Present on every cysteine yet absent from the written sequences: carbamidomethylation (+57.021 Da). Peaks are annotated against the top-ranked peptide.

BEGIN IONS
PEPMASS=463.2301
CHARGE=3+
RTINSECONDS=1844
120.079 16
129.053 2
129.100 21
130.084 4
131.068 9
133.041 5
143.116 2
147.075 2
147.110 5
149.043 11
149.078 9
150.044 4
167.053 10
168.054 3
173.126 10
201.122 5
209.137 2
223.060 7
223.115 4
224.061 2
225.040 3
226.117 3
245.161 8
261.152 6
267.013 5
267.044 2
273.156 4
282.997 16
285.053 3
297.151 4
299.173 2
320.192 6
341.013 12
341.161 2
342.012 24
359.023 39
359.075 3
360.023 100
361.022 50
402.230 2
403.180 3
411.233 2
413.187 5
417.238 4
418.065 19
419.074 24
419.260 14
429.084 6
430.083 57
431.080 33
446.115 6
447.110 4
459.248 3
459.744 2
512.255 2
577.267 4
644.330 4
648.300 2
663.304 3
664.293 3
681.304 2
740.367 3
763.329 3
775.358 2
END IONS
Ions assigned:
ion	m/z
imm F	120.079
y1-H2O+	129.100
y1-NH3+	130.084
imm C(cam)	133.041
y1+	147.110
y2+	261.152
b3+	413.187
y4+	417.238
b4+	512.255
y5+	577.267
y6+	648.300
b6+	740.367
y7+	763.329
Possible identities:
1. FQHVLDACGVNK 90%
Precursor mass error: -2.1 ppm | Intensity explained: 13% | Stretches of unproven order: F1-H3, G9-V10

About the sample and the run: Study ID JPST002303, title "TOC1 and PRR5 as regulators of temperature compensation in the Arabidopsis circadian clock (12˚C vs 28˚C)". The sample was obtained from Arabidopsis thaliana. Digestion enzyme: trypsin. Spectra were recorded on Orbitrap Exploris 480 using HCD fragmentation.